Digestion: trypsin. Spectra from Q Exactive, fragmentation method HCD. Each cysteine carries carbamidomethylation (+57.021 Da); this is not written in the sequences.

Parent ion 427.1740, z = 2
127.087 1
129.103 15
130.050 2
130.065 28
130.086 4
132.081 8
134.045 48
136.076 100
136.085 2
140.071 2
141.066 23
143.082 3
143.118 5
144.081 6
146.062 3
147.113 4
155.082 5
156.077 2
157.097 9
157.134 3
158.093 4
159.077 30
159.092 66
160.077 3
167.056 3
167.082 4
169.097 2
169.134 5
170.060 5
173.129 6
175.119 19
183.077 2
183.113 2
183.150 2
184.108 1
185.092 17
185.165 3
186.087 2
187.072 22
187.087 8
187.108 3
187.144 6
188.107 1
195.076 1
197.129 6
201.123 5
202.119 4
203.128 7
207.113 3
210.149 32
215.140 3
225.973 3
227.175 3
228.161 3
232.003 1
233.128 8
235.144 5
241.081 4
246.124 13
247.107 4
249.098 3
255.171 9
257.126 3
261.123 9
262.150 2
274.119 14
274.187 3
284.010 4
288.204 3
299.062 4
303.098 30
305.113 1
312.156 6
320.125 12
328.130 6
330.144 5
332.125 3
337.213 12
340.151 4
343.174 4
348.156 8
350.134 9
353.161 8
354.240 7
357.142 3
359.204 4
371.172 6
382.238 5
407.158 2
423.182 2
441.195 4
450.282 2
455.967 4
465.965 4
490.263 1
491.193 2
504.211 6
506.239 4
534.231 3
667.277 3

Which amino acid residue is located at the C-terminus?
Aspartate [D].

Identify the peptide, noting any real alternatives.
- GEYPSWD - 0.95

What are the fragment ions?
134.045 [y1 +D]; 320.125 [y2 +W]; 407.158 [y3 +S]; 504.211 [y4 +P]; 667.277 [y5 +Y]; 187.072 [b2 +GE]; 350.134 [b3 +Y]; 332.125 [b3-H2O]; 159.077 [a2]; 330.144 [int. YPS-H2O]; 348.156 [int. YPS]; 353.161 [int. PSW-H2O]; 371.172 [int. PSW]; 136.076 [imm. Y]; 159.092 [imm. W]

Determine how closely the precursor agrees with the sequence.
We calculate m/z 427.1718, so the error is +5.2 ppm.

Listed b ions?
b2 and b3.

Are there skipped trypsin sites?
No missed cleavages.

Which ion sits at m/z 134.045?
The peak at m/z 134.045 is the ion y1, which here means the last residue (D), charge 1+.